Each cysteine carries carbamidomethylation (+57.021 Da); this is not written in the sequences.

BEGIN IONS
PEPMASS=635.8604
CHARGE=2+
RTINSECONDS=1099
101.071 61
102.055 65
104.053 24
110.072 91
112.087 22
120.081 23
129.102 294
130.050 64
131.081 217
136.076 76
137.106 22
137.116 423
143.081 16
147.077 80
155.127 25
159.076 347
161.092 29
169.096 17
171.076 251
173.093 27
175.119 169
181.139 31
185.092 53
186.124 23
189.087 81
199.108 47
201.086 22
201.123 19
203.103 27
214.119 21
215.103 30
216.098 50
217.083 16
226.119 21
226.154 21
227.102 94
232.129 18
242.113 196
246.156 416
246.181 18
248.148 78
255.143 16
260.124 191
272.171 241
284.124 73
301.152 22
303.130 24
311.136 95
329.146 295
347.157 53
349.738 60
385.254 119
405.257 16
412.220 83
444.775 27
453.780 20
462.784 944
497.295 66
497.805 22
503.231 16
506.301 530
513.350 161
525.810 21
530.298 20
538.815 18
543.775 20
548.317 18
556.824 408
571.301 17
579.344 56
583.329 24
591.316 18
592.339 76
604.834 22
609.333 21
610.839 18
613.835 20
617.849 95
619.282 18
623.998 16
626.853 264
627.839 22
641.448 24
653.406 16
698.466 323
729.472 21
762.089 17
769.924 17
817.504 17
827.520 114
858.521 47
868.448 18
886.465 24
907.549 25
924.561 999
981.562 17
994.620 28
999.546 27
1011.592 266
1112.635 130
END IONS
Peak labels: 175.119 [y1], 272.171 [y2], 385.254 [y3], 513.350 [y4], 641.448 [y5], 698.466 [y6], 349.738 [y6++], 924.561 [y8], 462.784 [y8++], 1011.592 [y9], 506.301 [y9++], 1112.635 [y10], 556.824 [y10++], 592.339 [y11++], 159.076 [b2], 260.124 [b3], 347.157 [b4], 886.465 [b9], 999.546 [b10], 255.143 [y2-NH3], 405.257 [y7-H2O++], 453.780 [y8-H2O++], 497.295 [y9-H2O++], 548.317 [y10-NH3++], 242.113 [b3-H2O], 329.146 [b4-H2O], 868.448 [b9-H2O], 131.081 [a2], 232.129 [a3], 626.853 [p-H2O++], 161.092 [int TS-CO], 171.076 [int TS-H2O], 173.093 [int AT], 185.092 [int SP], 186.124 [int GK], 189.087 [int TS], 199.108 [int PE-CO], 227.102 [int PE], 284.124 [int PEG], 412.220 [int PEGK], 102.055 [immonium E], 112.087 [immonium R-NH3]
Plausible peptides: {"SATSPEGKKLPR": "99%"}
Mods: none
Monoisotopic mass: 1269.7041 Da
Bond coverage: 10 of 11
Protein: Elongation factor 2 (EEF2, P13639)
Residues: 276-287
Observed mass: 1269.706 Da
Order taken from the database: P5-E6

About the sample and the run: The sample was obtained from Homo sapiens. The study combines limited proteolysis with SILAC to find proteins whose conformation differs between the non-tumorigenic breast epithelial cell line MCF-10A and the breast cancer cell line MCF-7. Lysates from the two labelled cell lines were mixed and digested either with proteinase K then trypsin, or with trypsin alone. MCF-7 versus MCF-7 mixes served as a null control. Sample details: material: cell lysate; method: SILAC, Q Exactive; silac pair: MCF-10A vs MCF-7. For digestion, trypsin was used. Tandem mass spectra were obtained by HCD.